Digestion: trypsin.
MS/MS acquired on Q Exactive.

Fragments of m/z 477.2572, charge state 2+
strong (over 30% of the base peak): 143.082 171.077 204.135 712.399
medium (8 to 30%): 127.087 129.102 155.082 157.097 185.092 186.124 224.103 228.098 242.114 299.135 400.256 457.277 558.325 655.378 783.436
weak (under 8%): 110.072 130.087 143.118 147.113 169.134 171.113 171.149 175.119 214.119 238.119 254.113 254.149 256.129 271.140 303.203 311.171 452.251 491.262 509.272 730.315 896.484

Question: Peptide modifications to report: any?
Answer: Yes. Modification list: oxidation on P2.

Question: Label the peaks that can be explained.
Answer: 127.087 -> internal-GP-CO, 129.102 -> y1-H2O, 130.087 -> y1-NH3, 143.082 -> a2, 147.113 -> y1, 155.082 -> internal-GP, 157.097 -> internal-VG, 171.077 -> b2, 185.092 -> internal-P(ox)A, 186.124 -> y2-H2O, 204.135 -> y2, 214.119 -> a3, 224.103 -> b3-H2O, 238.119 -> internal-GPT-H2O, 242.114 -> b3, 254.149 -> internal-GPV, 256.129 -> internal-GPT, 271.140 -> a4, 299.135 -> b4, 303.203 -> y3, 311.171 -> internal-GPVG, 400.256 -> y4, 452.251 -> internal-PTGPV, 457.277 -> y5, 509.272 -> internal-PTGPVG, 558.325 -> y6, 655.378 -> y7, 712.399 -> y8, 783.436 -> y9, 896.484 -> y10

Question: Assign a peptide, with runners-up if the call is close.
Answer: GP(ox)AGPTGPVGK
Confidence: strong
Alternative assignments: none found